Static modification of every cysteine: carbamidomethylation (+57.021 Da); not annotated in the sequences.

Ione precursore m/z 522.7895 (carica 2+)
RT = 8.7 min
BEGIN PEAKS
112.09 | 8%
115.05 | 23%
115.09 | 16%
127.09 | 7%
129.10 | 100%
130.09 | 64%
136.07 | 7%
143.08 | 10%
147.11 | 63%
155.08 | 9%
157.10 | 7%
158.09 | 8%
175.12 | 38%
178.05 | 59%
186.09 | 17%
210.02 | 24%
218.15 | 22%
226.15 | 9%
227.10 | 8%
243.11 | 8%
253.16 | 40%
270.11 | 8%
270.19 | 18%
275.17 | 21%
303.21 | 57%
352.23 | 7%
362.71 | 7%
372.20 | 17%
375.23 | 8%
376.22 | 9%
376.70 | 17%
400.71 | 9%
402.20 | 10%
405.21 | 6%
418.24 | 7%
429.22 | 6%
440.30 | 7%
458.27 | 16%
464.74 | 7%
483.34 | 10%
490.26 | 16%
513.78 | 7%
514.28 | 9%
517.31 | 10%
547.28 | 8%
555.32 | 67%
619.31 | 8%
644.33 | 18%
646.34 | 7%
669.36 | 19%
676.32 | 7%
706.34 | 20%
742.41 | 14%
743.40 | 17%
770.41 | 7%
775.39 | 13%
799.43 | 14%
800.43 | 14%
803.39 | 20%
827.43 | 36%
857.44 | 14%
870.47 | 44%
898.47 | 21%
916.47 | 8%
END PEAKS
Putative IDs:
1. LRVADNTGAK	very strong, 99%
Chemical formula: C43H77N15O15
Share of listed intensity explained: 54%
From protein: Large ribosomal subunit protein uL14 (rplN, Q9L0D0)
Residues: 8-17
Order taken from the database: L1-R2
Fragment ions:
112.09,Imm-R-NH3
129.10,y1-H2O
130.09,y1-NH3
147.11,y1
218.15,y2
253.16,b2-NH3
270.19,b2
275.17,y3
352.23,b3-NH3
376.22,y4
376.70,b7-H2O++
405.21,b8-H2O++
440.30,b4
490.26,y5
513.78,prec-H2O++
514.28,prec-H2O++ iso1
555.32,b5
669.36,b6
676.32,y7
742.41,a7
770.41,b7
775.39,y8
799.43,a8
827.43,b8
870.47,a9
898.47,b9

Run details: Species sampled: Streptomyces coelicolor A3(2). Sample details: strain: A3(2); material: 70S ribosome fraction; genotype: wild type; treatment: untreated. Digestion was done with trypsin. Mass spectrometer Q Exactive, fragmentation HCD.